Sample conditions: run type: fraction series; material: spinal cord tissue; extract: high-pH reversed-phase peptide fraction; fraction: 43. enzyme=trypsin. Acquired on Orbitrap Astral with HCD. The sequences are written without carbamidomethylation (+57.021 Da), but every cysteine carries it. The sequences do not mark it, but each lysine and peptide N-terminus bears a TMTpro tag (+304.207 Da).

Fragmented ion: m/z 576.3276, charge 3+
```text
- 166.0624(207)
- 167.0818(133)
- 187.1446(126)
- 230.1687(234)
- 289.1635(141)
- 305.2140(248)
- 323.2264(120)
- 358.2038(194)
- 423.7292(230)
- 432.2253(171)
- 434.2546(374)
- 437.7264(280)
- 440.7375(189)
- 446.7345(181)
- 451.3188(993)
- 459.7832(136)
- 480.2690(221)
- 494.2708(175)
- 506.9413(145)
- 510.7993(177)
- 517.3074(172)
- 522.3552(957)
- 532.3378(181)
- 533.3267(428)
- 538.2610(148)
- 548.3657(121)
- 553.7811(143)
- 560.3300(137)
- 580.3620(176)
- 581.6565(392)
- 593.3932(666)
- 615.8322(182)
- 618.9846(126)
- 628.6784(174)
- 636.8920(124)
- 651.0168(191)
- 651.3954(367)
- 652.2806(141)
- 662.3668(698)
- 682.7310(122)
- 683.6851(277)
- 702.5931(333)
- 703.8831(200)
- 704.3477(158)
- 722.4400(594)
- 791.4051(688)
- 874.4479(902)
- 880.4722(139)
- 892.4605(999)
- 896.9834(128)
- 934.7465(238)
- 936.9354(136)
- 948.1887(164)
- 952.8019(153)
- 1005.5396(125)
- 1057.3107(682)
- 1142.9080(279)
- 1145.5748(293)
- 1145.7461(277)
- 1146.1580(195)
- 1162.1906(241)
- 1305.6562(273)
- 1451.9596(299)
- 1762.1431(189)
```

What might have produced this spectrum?
1. EVEETIEAAK [confident, 99%]

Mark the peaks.
451.3188  y_1+
522.3552  y_2+
593.3932  y_3+
722.4400  y_4+
434.2546  b_1+
533.3267  b_2+
662.3668  b_3+
791.4051  b_4+
892.4605  b_5+
1005.5396  b_6+
459.7832  y_6-H2O++
874.4479  b_5-H2O+
305.2140  tag ion

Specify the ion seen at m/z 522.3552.
m/z 522.3552 is identified as y_2+, representing the last 2 residues (AK), charge 1+.

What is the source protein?
Neurofilament light polypeptide (NEFL, P07196), residues 453 to 462.

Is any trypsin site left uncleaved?
Missed cleavages: none.

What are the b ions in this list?
b1, b2, b3, b4, b5 and b6.